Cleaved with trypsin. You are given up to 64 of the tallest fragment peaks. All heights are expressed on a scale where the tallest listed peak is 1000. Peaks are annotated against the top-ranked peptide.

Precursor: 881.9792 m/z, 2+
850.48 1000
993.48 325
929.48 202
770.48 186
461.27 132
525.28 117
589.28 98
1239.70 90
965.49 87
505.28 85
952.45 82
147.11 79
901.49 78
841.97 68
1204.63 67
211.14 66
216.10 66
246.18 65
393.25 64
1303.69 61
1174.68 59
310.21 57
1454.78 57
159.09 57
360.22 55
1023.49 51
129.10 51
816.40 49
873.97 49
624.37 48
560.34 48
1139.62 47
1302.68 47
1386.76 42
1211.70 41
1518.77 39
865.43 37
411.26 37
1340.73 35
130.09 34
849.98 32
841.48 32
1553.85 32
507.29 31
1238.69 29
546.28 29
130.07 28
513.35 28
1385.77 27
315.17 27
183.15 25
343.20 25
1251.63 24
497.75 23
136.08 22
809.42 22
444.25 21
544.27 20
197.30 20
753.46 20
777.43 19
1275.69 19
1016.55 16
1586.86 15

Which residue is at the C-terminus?
Lysine, i.e. K.

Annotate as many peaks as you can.
  147.11 y1 +K
  246.18 y2 +V
  360.22 y3 +N
  461.27 y4 +T
  560.34 y5 +V
  770.48 y7 +PL
  1174.68 y10 +YQI
  589.28 b5
  993.48 b8 +YQI
  1302.68 b11 +PLV
  129.10 y1-H2O
  130.09 y1-NH3
  343.20 y3-NH3
  444.25 y4-NH3
  816.40 b7-CH4SO
  929.48 b8-CH4SO
  1139.62 b10-CH4SO
  1238.69 b11-CH4SO
  965.49 a8
  849.98 prec-CH4SO++
  310.21 internal PLV
  315.17 internal VTN
  411.26 internal PLVT
  624.37 internal PLVTNV
  136.08 Imm-Y
  1303.69 b11 isotope

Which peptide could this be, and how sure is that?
{"RM[+15.9949]AVDYQIPLVTNVK": "99%"}

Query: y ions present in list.
y1, y2, y3, y4, y5, y7 and y10.

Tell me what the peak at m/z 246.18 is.
m/z 246.18, ion y2, the last 2 residues (VK), charge 1+.

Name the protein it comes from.
Pyrimidine-specific carbamoyl phosphate synthase-aspartate carbamoyl transferase (SMACR_00930, A0A8S8ZWV7), residues 1464 to 1478.

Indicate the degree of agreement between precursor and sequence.
m/z calculated: 881.9796. Resulting error: -0.5 ppm.